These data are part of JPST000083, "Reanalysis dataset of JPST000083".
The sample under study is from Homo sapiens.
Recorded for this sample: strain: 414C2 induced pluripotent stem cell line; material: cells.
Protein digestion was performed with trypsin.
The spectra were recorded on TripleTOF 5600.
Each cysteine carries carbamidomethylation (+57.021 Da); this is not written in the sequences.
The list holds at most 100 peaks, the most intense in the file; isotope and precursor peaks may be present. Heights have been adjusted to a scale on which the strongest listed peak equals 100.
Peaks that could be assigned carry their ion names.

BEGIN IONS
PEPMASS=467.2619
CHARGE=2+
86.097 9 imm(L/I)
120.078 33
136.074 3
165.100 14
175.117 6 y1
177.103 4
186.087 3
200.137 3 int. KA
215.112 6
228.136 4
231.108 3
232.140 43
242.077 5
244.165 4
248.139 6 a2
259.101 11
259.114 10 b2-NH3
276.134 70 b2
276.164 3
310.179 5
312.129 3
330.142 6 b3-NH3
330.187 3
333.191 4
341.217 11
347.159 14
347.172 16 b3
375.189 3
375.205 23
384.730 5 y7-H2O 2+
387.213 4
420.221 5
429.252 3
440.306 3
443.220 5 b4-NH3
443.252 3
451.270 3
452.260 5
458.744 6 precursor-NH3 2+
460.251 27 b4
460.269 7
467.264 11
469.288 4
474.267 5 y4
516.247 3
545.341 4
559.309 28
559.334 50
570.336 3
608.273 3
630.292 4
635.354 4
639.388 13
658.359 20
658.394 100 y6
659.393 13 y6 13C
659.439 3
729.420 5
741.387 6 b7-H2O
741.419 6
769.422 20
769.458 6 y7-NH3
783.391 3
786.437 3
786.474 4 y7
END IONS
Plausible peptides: {"M(ox)KALDAIR": "strong, 85%"}
Modified residues: oxidation on M1
Chemical formula: C39H72N12O12S
Theoretical neutral mass: 932.5113 Da
Share of listed intensity explained: 42%
Backbone bonds with an ion: 5 of 7
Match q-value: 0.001
From protein: Protein C1orf43 (C1orf43, Q9BWL3)